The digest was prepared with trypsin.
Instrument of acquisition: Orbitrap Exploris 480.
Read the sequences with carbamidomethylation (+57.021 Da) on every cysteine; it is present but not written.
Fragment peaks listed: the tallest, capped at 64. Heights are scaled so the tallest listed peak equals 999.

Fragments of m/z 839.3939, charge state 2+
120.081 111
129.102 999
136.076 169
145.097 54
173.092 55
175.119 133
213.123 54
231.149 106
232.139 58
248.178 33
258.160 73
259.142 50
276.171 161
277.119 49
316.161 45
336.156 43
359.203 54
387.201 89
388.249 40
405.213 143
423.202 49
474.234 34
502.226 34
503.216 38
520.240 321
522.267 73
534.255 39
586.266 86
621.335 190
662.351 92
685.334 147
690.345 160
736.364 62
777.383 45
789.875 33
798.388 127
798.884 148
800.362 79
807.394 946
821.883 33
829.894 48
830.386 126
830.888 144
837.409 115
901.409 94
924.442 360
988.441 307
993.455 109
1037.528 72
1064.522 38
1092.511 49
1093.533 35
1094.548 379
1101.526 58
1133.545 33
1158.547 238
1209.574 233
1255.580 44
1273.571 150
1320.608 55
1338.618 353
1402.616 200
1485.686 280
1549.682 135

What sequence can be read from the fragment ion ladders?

The precursor at m/z 839.3939 with charge 2+ has a neutral mass of 1676.773 Da.

y-ion ladder, read starting at the C-terminus, from H2O plus a proton (19.018):
y1 175.119: +156.101 = R
y3 423.202: +248.083 = perhaps M(+15.99) + T (order unknown)
y4 586.266: +163.064 = Y
y5 685.334: +99.068 = V
y6 800.362: +115.028 = D
y7 901.409: +101.047 = T
y8 988.441: +87.032 = S
y9 1101.526: +113.085 = L/I
y10 1158.547: +57.021 = G
y11 1273.571: +115.024 = D
y12 1402.616: +129.045 = E
y13 1549.682: +147.066 = F
Step from the final y ion to the whole peptide (MH+): 128.10 = K

b-ion ladder, read starting at the N-terminus, from a single proton (1.007):
b2 276.171: +275.164 = perhaps F + K (order unknown)
b3 405.213: +129.042 = E
b4 520.240: +115.027 = D
b6 690.345: +170.105 = perhaps A + V, or G + L/I (order unknown)
b7 777.383: +87.038 = S
b9 993.455: +216.072 = perhaps D + T, or E + S (order unknown)
b10 1092.511: +99.056 = V
b11 1255.580: +163.069 = Y
Taking water and the last b ion from MH+ leaves 404.19 = an open gap

These steps get as far as KFEDGLSTDVY<gap 248.083>R, leaving the gaps open. Leu and Ile weigh the same, so both are written L.

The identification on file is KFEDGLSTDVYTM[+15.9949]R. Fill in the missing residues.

The gap of 248.083 is TM[+15.9949], calculated 248.083.
The peptide's calculated mass is 1676.772 Da.

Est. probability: 0.99
Interpreted peaks: 120.081 -> Imm-F; 136.076 -> Imm-Y; 175.119 -> y1; 248.178 -> a2; 258.160 -> b2-18; 259.142 -> b2-17; 276.171 -> b2; 277.119 -> internal-FE; 359.203 -> y3-64; 387.201 -> b3-18; 405.213 -> b3; 423.202 -> y3; 502.226 -> b4-18; 503.216 -> b4-17; 520.240 -> b4; 522.267 -> y4-64; 586.266 -> y4; 621.335 -> y5-64; 662.351 -> a6; 685.334 -> y5; 690.345 -> b6; 736.364 -> y6-64; 777.383 -> b7; 800.362 -> y6; 807.394 -> precursor-64^2; 830.386 -> precursor-18^2; 830.888 -> precursor-17^2; 837.409 -> y7-64; 901.409 -> y7; 924.442 -> y8-64; 988.441 -> y8; 993.455 -> b9; 1037.528 -> y9-64; 1064.522 -> a10; 1092.511 -> b10; 1094.548 -> y10-64; 1101.526 -> y9; 1158.547 -> y10; 1209.574 -> y11-64; 1255.580 -> b11; 1273.571 -> y11; 1338.618 -> b12-18; 1402.616 -> y12; 1485.686 -> y13-64; 1549.682 -> y13